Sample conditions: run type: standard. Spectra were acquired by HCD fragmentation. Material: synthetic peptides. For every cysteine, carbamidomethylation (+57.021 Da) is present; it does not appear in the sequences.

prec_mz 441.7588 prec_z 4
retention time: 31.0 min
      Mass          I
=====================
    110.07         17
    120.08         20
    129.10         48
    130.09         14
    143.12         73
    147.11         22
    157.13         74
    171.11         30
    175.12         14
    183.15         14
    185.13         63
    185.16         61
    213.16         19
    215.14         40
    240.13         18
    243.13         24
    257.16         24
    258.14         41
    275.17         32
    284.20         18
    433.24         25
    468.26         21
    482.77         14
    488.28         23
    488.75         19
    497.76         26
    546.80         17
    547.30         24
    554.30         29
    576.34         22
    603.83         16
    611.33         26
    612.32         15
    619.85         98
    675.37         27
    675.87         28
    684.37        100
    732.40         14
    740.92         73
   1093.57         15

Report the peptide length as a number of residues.
The peptide is 16 residues long.

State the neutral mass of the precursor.
Applying (m/z − 1.00728) × 4 yields 1763.006 Da.

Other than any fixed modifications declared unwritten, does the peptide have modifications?
None.

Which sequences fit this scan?
IAVLESGSLRIHNVQK (prob. 99%)

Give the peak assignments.
mz,ion
684.37,y12^2+
619.85,y11^2+
157.13,a2
143.12,AV-28 internal
740.92,y13^2+
185.13,b2
185.16,VL-28 internal
129.10,y1-18
258.14,y2-17
215.14,LE-28 internal
275.17,y2
171.11,AV internal
675.87,y12-17^2+
675.37,y12-18^2+
257.16,y2-18
243.13,LE internal
488.28,y4
576.34,y10^2+
147.11,y1
213.16,VL internal
284.20,b3
110.07,immonium H
732.40,y13-17^2+
130.09,y1-17

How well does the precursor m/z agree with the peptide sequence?
The mass error is +0.4 ppm, as the calculated m/z is 441.7586.

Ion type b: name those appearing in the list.
b2 and b3.

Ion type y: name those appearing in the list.
y1, y2, y4, y10, y11, y12 and y13.